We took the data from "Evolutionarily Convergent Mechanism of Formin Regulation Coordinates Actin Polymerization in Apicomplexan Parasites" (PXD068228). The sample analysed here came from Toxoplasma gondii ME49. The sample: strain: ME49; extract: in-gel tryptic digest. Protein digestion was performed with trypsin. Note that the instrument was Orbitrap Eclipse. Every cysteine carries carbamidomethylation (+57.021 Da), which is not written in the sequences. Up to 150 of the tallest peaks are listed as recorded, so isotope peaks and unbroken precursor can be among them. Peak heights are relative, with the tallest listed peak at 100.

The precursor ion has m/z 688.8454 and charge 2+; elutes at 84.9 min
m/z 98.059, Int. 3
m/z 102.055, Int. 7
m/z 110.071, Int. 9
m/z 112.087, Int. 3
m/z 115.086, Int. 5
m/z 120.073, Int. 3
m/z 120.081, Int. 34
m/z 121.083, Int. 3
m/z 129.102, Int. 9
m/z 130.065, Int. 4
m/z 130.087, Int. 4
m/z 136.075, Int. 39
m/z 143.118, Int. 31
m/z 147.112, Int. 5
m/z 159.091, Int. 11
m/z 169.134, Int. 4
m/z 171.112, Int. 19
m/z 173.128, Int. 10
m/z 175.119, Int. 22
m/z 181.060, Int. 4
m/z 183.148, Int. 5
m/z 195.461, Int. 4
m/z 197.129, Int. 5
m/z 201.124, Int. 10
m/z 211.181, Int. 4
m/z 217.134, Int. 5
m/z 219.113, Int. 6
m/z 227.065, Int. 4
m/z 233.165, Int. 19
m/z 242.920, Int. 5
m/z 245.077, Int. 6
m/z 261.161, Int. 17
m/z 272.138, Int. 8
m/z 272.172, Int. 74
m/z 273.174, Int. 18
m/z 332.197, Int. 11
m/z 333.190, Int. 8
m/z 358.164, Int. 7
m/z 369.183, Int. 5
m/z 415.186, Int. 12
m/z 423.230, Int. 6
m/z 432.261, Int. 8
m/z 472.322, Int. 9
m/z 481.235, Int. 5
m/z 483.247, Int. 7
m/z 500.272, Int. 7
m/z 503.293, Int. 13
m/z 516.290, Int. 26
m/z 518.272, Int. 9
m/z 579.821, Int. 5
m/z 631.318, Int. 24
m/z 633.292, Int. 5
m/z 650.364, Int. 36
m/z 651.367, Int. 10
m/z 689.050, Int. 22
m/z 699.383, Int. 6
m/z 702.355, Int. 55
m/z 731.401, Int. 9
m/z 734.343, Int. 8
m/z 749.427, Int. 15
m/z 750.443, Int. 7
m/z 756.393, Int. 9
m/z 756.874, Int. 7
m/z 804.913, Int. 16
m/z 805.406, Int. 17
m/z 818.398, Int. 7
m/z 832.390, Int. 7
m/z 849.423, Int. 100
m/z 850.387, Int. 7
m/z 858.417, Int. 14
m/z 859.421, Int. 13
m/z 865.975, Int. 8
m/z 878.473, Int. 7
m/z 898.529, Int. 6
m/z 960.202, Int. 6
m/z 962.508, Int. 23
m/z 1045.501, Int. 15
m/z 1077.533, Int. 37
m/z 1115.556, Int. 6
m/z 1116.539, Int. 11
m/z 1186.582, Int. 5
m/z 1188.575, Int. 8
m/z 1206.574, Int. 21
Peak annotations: 175.12 y1, 516.29 y4, 631.32 y5, 702.36 y6, 849.42 y7, 962.51 y8, 1077.53 y9, 1206.57 y10, 171.11 b2, 415.19 b4, 272.14 y2-NH3, 832.39 y7-NH3, 1188.58 y10-H2O, 143.12 a2, 219.11 int(FA), 227.07 int(ED-H2O), 233.17 int(LF-CO), 245.08 int(ED), 261.16 int(LF), 332.20 int(LFA), 358.16 int(LED), 102.06 immonium E, 112.09 immonium R-NH3, 120.08 immonium F, 121.08 immonium F+i
Possible sequences: {"GLEDLFADNINR": "confident"}
Molecular formula: C59H93N17O21 | Theoretical neutral mass: 1375.6732 Da | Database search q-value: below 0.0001 | Taxon: Toxoplasma gondii